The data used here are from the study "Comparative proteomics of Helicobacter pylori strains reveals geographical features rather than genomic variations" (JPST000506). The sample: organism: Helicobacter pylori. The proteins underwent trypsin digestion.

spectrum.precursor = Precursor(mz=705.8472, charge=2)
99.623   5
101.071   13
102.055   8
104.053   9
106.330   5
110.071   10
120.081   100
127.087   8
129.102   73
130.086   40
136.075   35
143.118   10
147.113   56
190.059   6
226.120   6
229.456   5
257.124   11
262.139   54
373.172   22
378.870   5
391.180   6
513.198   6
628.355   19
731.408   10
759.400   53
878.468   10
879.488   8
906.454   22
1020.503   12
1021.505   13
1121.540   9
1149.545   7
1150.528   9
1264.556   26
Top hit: (+57.02)-RIMGLMFNEDK
Reliability: low
Competing matches: RIM(+57.02)GLMFNEDK, very low
Positional isomers that this scan does not fully resolve.
Ion assignments for the first candidate:
- 120.081: imm(F)
- 129.102: y1-18
- 147.113: y1
- 262.139: y2
- 759.400: b6
- 130.086: y1-17
- 1264.556: b10
- 373.172: y3-18
- 906.454: b7
- 628.355: b5
- 1021.505: b8 isotope
- 1020.503: b8
- 878.468: a7
- 104.053: imm(M)
- 102.055: imm(E)
- 1149.545: b9
- 391.180: y3